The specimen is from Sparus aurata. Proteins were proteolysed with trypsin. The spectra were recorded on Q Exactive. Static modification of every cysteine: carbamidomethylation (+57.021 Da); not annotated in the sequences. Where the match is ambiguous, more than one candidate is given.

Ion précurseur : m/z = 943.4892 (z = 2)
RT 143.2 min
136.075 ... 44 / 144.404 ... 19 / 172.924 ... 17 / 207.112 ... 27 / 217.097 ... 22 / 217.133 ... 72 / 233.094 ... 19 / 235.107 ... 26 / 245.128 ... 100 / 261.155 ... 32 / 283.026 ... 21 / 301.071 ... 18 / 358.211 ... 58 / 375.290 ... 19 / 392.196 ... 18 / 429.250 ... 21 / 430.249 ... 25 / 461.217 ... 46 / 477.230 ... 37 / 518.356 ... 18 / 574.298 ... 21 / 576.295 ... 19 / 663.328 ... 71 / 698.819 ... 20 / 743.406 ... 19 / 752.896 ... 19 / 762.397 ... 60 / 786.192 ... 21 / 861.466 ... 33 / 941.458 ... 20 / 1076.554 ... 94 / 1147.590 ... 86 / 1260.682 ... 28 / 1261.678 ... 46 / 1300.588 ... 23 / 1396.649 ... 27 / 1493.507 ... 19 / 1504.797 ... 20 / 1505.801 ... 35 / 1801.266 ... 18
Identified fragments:
* 261.155 = y2
* 477.230 = y4
* 576.295 = y5
* 663.328 = y6
* 762.397 = y7
* 861.466 = y8
* 1076.554 = y10
* 1147.590 = y11
* 574.298 = y11^2
* 1260.682 = y12
* 1504.797 = y14
* 752.896 = y14^2
* 235.107 = b2
* 217.097 = b2-H2O
* 461.217 = b4-H2O
* 207.112 = a2
* 217.133 = FP-CO internal
* 245.128 = FP internal
* 358.211 = PFL internal
* 392.196 = FPF internal
* 429.250 = PFLA internal
* 1505.801 = y14+i
Likeliest peptide: FSFPFLASQVVSVSENK
Conf.: 99%
Modifications: none
Calculated monoisotopic mass: 1884.9622 Da
Intensity explained: 70%
Cleavages seen: 11 of 16
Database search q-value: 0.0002
Species: Sparus aurata
Observed mass: 1884.964 Da